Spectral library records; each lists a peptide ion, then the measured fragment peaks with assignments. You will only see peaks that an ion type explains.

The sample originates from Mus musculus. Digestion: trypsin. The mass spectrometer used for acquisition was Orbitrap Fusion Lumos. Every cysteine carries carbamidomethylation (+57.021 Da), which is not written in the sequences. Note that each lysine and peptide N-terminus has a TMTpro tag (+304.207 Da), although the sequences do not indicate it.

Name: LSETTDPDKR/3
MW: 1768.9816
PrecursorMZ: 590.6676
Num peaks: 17
158.092 3 y1-NH3
175.119 16 y1
213.087 2 int DP
304.213 100 y2++
390.303 8 a1
418.298 19 b1
505.330 9 b2
606.377 3 a3
607.420 14 y2
634.372 10 b3
735.420 5 b4
802.473 8 y4-NH3
819.499 60 y4
933.482 2 b6-H2O
951.493 27 b6
1163.572 3 b8
1352.695 6 y9
Confidence: 99%

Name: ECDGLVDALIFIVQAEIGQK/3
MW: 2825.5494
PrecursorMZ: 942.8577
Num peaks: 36
120.080 14 Imm-F
143.117 2 int GL-CO
159.076 2 int DA-CO
171.112 2 int GL
187.071 2 int DA
200.102 3 int QA
215.102 6 int VD
228.133 9 int VQ
233.164 8 int IF-CO
261.159 7 int IF
286.139 7 int DGL
299.171 3 int VQA
305.214 10 tag ion
329.144 4 int QAE
413.239 2 int DALI
434.256 6 b1
451.319 37 y1
562.350 2 y2-NH3
579.377 8 y2
594.285 4 b2
636.398 41 y3
709.313 5 b3
749.483 14 y4
766.334 58 b4
851.424 7 a5
861.407 3 b5-H2O
878.525 9 y5
879.417 100 b5
949.561 9 y6
978.486 51 b6
1077.617 4 y7
1093.512 53 b7
1164.549 89 b8
1176.684 3 y8
1277.633 47 b9
1390.717 16 b10
Confidence: 99%

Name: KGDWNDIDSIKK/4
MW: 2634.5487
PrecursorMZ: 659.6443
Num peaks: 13
159.091 12 Imm-W
305.214 63 tag ion
451.319 100 y1
542.371 24 y4++
599.885 6 y5++
605.348 7 b5++
811.423 7 b9-H2O++
883.621 8 y2
909.562 49 b3
1311.847 14 y6
1324.710 57 b6
1552.819 34 b8
1639.852 8 b9
Confidence: 99%

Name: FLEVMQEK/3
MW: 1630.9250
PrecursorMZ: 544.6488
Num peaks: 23
120.080 3 Imm-F
226.163 1 y1++
240.097 1 int QE-H2O
258.108 2 int QE
260.106 5 int MQ
305.214 9 tag ion
424.287 5 a1
451.319 39 y1
452.282 24 b1
537.372 3 a2
562.351 8 y2-H2O
565.366 28 b2
580.362 28 y2
666.414 9 a3
690.409 10 y3-H2O
691.394 16 y3-NH3
694.409 100 b3
708.420 12 y3
765.482 8 a4
775.466 1 b4-H2O
793.477 40 b4
839.461 4 y4
924.517 5 b5
Confidence: 99%

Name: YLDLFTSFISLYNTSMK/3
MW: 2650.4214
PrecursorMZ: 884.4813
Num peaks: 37
120.080 55 Imm-F
136.075 7 Imm-Y
173.128 3 int IS-CO
201.122 4 int IS
207.112 4 int SF-CO
216.097 4 int NT
229.117 2 int LD
235.107 3 int SF
278.113 2 int YN
305.213 5 tag ion
440.282 2 a1
451.318 28 y1
468.276 14 b1
581.360 8 b2
582.359 18 y2
669.390 17 y3
696.387 69 b3
770.438 10 y4
781.476 3 a4
809.470 100 b4
866.468 2 y5-H2O
867.456 4 y5-NH3
928.544 5 a5
956.538 40 b5
1030.519 3 y6-NH3
1039.576 19 b6-H2O
1047.543 9 y6
1057.585 18 b6
1126.607 45 b7-H2O
1144.617 11 b7
1230.637 2 y8-NH3
1247.658 3 y8
1263.690 2 a8
1273.675 11 b8-H2O
1291.685 4 b8
1404.770 2 b9
1473.790 5 b10-H2O
Confidence: 99%